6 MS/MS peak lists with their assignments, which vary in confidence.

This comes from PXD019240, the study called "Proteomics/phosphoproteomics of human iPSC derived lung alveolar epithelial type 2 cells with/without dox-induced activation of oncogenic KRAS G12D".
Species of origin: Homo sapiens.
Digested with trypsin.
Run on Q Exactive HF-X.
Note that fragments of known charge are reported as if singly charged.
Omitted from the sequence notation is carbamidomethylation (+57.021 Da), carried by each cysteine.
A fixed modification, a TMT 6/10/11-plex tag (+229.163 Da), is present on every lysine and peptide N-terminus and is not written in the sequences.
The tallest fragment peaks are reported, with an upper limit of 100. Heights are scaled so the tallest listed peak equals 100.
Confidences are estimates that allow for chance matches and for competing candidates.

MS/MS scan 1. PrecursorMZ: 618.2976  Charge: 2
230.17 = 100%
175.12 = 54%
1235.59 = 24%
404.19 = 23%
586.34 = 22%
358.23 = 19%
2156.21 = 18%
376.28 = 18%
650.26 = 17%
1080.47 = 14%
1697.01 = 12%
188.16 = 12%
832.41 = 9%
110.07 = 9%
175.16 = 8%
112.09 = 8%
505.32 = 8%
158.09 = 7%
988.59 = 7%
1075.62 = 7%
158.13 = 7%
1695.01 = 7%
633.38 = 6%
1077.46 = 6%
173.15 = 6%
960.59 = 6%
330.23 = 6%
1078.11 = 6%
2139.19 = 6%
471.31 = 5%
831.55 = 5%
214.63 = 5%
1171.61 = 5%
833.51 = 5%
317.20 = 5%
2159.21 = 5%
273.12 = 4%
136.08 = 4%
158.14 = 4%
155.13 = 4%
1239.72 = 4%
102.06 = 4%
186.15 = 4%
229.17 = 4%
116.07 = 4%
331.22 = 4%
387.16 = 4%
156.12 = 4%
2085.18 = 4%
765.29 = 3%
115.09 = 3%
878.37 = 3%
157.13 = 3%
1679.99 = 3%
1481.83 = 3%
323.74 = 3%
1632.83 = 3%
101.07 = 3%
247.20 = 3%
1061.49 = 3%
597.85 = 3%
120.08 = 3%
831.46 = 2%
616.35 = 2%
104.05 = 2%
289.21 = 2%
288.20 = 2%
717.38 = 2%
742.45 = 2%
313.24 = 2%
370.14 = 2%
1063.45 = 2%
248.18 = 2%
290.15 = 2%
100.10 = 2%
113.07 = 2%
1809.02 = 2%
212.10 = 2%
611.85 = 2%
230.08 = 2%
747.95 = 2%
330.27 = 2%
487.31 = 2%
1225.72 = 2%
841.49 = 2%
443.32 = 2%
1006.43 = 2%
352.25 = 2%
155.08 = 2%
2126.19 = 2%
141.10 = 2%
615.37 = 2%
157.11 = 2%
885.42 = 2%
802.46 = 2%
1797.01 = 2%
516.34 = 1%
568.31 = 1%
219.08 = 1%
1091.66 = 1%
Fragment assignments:
175.12,y1+ +R
290.15,y2+ +D
404.19,y3+ +N
650.26,y5+ +MD
765.29,y6+ +D
878.37,y7+ +I
358.23,b1+ +Q
471.31,b2+ +I
586.34,b3+ +D
717.38,b4+ +M
832.41,b5+ +D
1061.49,b7+ +ND
157.11,y1-H2O+
158.09,y1-NH3+
273.12,y2-NH3+
387.16,y3-NH3+
330.23,a1+
443.32,a2+
1235.59,precursor+
101.07,Imm-Q
104.05,Imm-M
112.09,Imm-R-NH3
230.17,tag ion
Best hit: QIDMDNDR
Assignment confidence: 99%
Modified residues: only the fixed ones
Bond coverage: 7 of 7
Protein match: Peptidyl-prolyl cis-trans isomerase FKBP7 (FKBP7, Q9Y680)
Position in protein: 156-163
Organism: Homo sapiens
Precursor neutral mass: 1234.581 Da

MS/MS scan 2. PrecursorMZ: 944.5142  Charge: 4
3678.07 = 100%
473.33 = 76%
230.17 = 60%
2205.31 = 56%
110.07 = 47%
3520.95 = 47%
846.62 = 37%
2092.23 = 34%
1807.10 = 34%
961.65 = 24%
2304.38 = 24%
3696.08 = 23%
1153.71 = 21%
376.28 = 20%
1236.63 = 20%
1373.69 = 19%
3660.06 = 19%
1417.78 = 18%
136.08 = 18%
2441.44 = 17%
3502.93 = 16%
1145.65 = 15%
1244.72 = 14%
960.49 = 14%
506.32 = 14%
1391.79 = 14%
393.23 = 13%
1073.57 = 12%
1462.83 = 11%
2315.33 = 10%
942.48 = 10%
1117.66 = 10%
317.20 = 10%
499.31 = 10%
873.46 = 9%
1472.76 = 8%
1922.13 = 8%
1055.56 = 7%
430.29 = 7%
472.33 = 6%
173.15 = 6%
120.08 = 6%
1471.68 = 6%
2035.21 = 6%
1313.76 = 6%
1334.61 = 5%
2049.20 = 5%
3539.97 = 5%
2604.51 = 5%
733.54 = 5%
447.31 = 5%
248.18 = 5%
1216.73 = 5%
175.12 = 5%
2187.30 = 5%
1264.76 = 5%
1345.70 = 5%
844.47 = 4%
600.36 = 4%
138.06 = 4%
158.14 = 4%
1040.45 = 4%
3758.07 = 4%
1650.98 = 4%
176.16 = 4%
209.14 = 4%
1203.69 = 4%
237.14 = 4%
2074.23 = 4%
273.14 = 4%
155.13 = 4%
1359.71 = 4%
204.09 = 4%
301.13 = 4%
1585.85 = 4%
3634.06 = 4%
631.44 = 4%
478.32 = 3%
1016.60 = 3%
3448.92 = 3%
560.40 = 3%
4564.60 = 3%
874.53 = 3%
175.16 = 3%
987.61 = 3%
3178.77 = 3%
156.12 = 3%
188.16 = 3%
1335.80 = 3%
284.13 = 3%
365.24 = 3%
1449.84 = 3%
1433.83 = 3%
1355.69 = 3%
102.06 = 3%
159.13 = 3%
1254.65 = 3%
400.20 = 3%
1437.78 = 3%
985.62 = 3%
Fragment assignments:
376.28,y1+ +K
733.54,y2+ +K
846.62,y3+ +I
961.65,y4+ +D
1264.76,y7+ +TSD
1335.80,y8+ +A
1449.84,y9+ +N
1807.10,y10+ +K
1922.13,y11+ +D
2035.21,y12+ +L
2092.23,y13+ +G
2205.31,y14+ +L
2304.38,y15+ +V
2441.44,y16+ +H
2604.51,y17+ +Y
3178.77,y23+
317.20,b1+ +S
430.29,b2+ +L
1334.61,b10+
1471.68,b11+ +H
472.33,y4-H2O++
2074.23,y13-H2O+
2187.30,y14-H2O+
499.31,b3-H3PO4+
600.36,b4-H3PO4+
873.46,b7-H3PO4+
960.49,b8-H3PO4+
1040.45,b8-H2O+
1073.57,b9-H3PO4+
1236.63,b10-H3PO4+
1373.69,b11-H3PO4+
1472.76,b12-H3PO4+
1585.85,b13-H3PO4+
209.14,HV-CO internal
237.14,HV internal
273.14,YH-CO internal
301.13,YH internal
400.20,YHV internal
102.06,Imm-E
110.07,Imm-H
136.08,Imm-Y
230.17,tag ion
Best hit: SLS[Phospho]TSGESLYHVLGLDKNATSDDIKK
Assignment confidence: 80%
Other possibilities: SLSTS[Phospho]GESLYHVLGLDKNATSDDIKK, 10%; SLST[Phospho]SGESLYHVLGLDKNATSDDIKK, 10%
The peaks do not settle the modification site.
Protein match: DnaJ homolog subfamily C member 5 (DNAJC5, Q9H3Z4)
Position in protein: 8-33
Organism: Homo sapiens
Precursor neutral mass: 3774.028 Da

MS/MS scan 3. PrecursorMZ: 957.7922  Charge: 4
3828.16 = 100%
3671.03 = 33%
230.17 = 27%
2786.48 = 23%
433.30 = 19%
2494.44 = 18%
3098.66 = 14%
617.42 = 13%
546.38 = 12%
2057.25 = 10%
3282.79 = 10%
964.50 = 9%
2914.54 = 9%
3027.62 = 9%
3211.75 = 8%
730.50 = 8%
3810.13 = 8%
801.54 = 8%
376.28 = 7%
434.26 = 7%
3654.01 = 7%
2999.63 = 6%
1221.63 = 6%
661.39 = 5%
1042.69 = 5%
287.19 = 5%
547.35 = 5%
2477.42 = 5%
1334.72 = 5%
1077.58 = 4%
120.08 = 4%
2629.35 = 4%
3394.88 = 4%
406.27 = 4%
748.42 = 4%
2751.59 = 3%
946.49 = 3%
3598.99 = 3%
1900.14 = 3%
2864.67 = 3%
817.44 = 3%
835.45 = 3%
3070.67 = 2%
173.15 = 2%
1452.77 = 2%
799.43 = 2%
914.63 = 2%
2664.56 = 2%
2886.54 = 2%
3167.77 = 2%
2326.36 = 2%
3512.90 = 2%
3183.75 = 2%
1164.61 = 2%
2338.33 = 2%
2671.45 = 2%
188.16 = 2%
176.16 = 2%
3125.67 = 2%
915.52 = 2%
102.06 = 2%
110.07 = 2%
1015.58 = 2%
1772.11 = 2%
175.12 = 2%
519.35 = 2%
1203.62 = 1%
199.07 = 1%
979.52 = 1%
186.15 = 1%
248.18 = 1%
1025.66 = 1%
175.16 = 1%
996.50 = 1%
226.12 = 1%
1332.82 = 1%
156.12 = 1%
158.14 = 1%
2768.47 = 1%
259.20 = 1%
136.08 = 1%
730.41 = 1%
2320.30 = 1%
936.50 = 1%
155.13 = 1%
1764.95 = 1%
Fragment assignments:
376.28,y1+ +K
433.30,y2+ +G
546.38,y3+ +I
617.42,y4+ +A
730.50,y5+ +L
801.54,y6+ +A
914.63,y7+ +L
1042.69,y8+ +Q
1772.11,y13+
2057.25,y15+ +RE
2326.36,y18+ +GPD
2494.44,y20+ +PA
2664.56,y22+ +GL
2751.59,y23+ +S
2864.67,y24+ +L
3167.77,y27+ +SSE
3394.88,y29+ +LN
287.19,b1+ +G
434.26,b2+ +F
547.35,b3+ +L
661.39,b4+ +N
748.42,b5+ +S
835.45,b6+ +S
964.50,b7+ +E
1077.58,b8+ +L
1164.61,b9+ +S
1221.63,b10+ +G
1334.72,b11+ +L
2671.45,b22+
2786.48,b23+ +D
2914.54,b24+ +Q
3027.62,b25+ +L
3098.66,b26+ +A
3211.75,b27+ +L
3282.79,b28+ +A
1025.66,y8-NH3+
2477.42,y20-NH3+
730.41,b5-H2O+
817.44,b6-H2O+
946.49,b7-H2O+
1203.62,b10-H2O+
2768.47,b23-H2O+
259.20,a1+
406.27,a2+
519.35,a3+
936.50,a7+
2886.54,a24+
2999.63,a25+
3070.67,a26+
3183.75,a27+
3828.16,precursor+
226.12,PAG internal
102.06,Imm-E
120.08,Imm-F
230.17,tag ion
Best hit: GFLNSSELSGLPAGPDREGSLKDQLALAIGK
Assignment confidence: 99%
Modified residues: only the fixed ones
Bond coverage: 23 of 30
Protein match: Elongation factor Ts, mitochondrial (TSFM, P43897)
Position in protein: 162-192
Organism: Homo sapiens
Precursor neutral mass: 3827.140 Da

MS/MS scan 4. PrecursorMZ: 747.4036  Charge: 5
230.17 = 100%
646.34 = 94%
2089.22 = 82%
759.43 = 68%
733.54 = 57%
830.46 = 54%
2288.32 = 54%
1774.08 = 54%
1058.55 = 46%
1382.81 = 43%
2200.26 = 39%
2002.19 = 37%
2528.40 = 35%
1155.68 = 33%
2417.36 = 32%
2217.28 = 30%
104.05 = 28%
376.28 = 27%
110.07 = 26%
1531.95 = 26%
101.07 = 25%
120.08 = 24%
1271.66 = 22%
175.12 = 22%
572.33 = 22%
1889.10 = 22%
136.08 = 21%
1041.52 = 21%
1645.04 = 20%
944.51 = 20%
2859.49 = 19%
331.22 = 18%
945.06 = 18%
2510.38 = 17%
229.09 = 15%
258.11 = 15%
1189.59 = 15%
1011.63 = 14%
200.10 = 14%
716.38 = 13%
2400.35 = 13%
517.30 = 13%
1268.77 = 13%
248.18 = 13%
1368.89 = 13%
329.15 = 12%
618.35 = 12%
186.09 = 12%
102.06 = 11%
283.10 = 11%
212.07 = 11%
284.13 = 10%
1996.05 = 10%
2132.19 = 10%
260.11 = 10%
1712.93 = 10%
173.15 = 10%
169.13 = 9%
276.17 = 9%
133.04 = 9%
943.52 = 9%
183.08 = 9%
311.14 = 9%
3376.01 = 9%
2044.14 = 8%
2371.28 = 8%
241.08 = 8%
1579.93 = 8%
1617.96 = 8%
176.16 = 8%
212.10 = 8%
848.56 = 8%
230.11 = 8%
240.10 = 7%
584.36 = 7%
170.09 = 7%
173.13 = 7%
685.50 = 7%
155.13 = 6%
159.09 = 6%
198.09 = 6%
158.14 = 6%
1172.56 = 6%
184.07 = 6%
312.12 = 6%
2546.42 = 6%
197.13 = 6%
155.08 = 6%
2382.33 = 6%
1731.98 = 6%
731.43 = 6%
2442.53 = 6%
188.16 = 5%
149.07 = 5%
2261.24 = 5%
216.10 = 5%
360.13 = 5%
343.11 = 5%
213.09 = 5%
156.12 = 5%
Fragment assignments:
175.12,y1+ +R
331.22,y2+ +R
1271.66,y10+
572.33,b4+
1155.68,b7+ +PEK
1268.77,b8+ +I
1382.81,b9+ +N
731.43,b10-H2O++
101.07,Imm-Q
102.06,Imm-E
110.07,Imm-H
120.08,Imm-F
133.04,Imm-C(cam)
230.17,tag ion
Best hit: LGGDPEKINPVCPADLVIDHSIQVDFNRR
Assignment confidence: 90%
Modified residues: only the fixed ones
Bond coverage: 7 of 28
Protein match: Cytoplasmic aconitate hydratase (ACO1, P21399)
Position in protein: 107-135
Organism: Homo sapiens
Precursor neutral mass: 3731.982 Da

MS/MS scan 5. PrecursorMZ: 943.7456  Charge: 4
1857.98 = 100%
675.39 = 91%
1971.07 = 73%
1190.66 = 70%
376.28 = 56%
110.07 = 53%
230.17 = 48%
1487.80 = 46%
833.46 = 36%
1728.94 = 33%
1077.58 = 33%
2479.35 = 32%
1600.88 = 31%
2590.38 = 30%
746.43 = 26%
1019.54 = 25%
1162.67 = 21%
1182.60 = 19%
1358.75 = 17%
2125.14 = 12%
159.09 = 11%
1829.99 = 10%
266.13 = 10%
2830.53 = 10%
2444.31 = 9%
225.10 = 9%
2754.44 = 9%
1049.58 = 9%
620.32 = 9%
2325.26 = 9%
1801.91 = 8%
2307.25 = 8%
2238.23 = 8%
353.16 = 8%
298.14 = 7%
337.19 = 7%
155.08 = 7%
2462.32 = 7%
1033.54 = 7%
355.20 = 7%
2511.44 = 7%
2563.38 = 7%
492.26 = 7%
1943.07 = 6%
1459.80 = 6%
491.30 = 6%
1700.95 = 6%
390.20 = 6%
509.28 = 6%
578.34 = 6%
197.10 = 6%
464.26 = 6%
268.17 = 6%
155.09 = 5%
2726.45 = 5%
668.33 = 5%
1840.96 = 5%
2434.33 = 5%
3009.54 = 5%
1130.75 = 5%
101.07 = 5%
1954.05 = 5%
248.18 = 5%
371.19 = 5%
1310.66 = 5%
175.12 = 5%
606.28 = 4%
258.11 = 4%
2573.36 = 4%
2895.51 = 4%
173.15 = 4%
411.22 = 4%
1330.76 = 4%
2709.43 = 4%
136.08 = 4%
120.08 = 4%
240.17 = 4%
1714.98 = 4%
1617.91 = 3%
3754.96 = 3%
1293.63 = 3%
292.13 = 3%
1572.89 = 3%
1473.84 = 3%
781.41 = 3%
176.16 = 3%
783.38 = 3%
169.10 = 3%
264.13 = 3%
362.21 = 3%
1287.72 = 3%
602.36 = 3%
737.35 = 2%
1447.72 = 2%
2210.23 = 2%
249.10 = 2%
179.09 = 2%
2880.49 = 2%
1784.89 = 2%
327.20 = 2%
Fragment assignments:
376.28,y1+ +K
491.30,y2+ +D
578.34,y3+ +S
675.39,y4+ +P
746.43,y5+ +A
833.46,y6+ +S
1019.54,y7+ +W
1182.60,y8+ +Y
1310.66,y9+ +Q
1447.72,y10+ +H
1801.91,y14+
390.20,b1+ +C
606.28,b3+ +SE
1077.58,b5+ +NK
1190.66,b6+ +L
1287.72,b7+ +P
1358.75,b8+ +A
1487.80,b9+ +E
1600.88,b10+ +L
1728.94,b11+ +Q
1857.98,b12+ +E
1971.07,b13+ +L
2125.14,b15+ +PG
2238.23,b16+ +L
2325.26,b17+ +S
2462.32,b18+ +H
2590.38,b19+ +Q
1293.63,y9-NH3+
1784.89,y14-NH3+
1840.96,b12-NH3+
1954.05,b13-NH3+
2307.25,b17-H2O+
2444.31,b18-H2O+
2573.36,b19-NH3+
3009.54,b22-NH3+
362.21,a1+
1049.58,a5+
1162.67,a6+
1330.76,a8+
1459.80,a9+
1572.89,a10+
1700.95,a11+
1829.99,a12+
1943.07,a13+
2210.23,a16+
2434.33,a18+
155.08,PG internal
169.10,PA internal
197.10,SH-CO internal
225.10,SH internal
258.11,QE internal
264.13,QY-CO internal
266.13,HQ internal
268.17,LPG internal
292.13,QY internal
298.14,PAE internal
353.16,SHQ internal
355.20,PGLS internal
371.19,ELQ internal
411.22,LPAE internal
492.26,PGLSH internal
620.32,PGLSHQ internal
668.33,PAELQE internal
101.07,Imm-Q
110.07,Imm-H
136.08,Imm-Y
159.09,Imm-W
230.17,tag ion
Best hit: CSENKLPAELQELPGLSHQYWSAPSDK
Assignment confidence: 99%
Modified residues: only the fixed ones
Bond coverage: 23 of 26
Protein match: DNA repair nuclease/redox regulator APEX1 (APEX1, P27695)
Position in protein: 99-125
Organism: Homo sapiens
Precursor neutral mass: 3770.953 Da

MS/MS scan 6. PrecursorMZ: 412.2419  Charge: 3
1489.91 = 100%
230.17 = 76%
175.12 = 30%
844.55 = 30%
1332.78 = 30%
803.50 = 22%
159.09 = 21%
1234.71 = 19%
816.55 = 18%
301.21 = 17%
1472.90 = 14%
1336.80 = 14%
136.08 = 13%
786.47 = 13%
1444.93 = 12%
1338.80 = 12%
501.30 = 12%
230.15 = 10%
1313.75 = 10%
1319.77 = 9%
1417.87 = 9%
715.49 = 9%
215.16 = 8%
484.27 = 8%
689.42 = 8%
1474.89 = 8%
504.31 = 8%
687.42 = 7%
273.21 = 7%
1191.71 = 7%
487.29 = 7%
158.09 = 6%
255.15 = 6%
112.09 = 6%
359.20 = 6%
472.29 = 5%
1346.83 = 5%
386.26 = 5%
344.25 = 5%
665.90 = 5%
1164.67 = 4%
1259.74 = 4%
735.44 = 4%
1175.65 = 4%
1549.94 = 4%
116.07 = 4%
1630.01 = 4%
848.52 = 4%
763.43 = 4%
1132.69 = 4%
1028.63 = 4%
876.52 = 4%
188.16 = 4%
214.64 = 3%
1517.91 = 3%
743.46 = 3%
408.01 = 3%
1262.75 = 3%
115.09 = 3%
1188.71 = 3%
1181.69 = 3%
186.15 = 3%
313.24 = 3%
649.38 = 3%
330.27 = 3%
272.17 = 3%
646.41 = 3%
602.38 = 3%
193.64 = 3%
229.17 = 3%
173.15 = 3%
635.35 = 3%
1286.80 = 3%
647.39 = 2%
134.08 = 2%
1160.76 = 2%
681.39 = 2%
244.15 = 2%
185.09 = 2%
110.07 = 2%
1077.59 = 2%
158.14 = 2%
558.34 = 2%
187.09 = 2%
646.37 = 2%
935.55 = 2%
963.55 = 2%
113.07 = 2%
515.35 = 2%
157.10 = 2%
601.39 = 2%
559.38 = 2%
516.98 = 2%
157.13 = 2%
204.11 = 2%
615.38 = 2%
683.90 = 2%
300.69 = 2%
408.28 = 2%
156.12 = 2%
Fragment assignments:
175.12,y1+ +R
272.17,y2+ +P
359.20,y3+ +S
472.29,y4+ +L
635.35,y5+ +Y
193.64,b1++ +R
501.30,b2+ +D
300.69,b3++ +V
763.43,b4+ +Y
876.52,b5+ +L
963.55,b6+ +S
158.09,y1-NH3+
255.15,y2-NH3+
484.27,b2-NH3+
735.44,a4+
848.52,a5+
935.55,a6+
1234.71,precursor+
112.09,Imm-R-NH3
136.08,Imm-Y
230.17,tag ion
Best hit: RDVYLSPR
Assignment confidence: 90%
Modified residues: only the fixed ones
Bond coverage: 7 of 7
Precursor neutral mass: 1233.704 Da